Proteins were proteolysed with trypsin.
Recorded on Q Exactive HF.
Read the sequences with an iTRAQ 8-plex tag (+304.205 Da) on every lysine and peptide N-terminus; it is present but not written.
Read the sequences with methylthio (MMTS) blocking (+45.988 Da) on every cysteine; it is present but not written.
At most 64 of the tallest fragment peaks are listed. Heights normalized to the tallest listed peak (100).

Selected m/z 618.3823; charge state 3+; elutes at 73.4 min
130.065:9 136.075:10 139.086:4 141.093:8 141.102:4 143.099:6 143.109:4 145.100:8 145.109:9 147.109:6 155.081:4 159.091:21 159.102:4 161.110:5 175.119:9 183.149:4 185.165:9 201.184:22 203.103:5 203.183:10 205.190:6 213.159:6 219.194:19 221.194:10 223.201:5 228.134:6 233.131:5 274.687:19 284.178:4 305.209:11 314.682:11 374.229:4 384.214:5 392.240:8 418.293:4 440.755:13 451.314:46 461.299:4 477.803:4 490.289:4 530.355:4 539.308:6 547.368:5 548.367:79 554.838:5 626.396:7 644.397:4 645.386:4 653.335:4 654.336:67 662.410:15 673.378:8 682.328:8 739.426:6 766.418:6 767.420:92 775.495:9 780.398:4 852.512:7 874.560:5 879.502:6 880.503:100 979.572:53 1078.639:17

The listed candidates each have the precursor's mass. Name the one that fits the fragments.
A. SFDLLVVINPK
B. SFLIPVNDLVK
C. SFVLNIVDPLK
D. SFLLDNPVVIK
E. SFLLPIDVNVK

SFDLLVVINPK, candidate A.

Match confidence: very high
Peak identities: 185.165 = int(LV-28), 213.159 = int(LV), 228.134 = int(IN), 274.687 = y2(2+), 305.209 = intact tag, 392.240 = b1, 451.314 = y1, 530.355 = y2-18, 539.308 = b2, 548.367 = y2, 644.397 = y3-18, 645.386 = y3-17, 654.336 = b3, 662.410 = y3, 739.426 = a4, 767.420 = b4, 775.495 = y4, 852.512 = a5, 874.560 = y5, 880.503 = b5, 979.572 = b6, 1078.639 = b7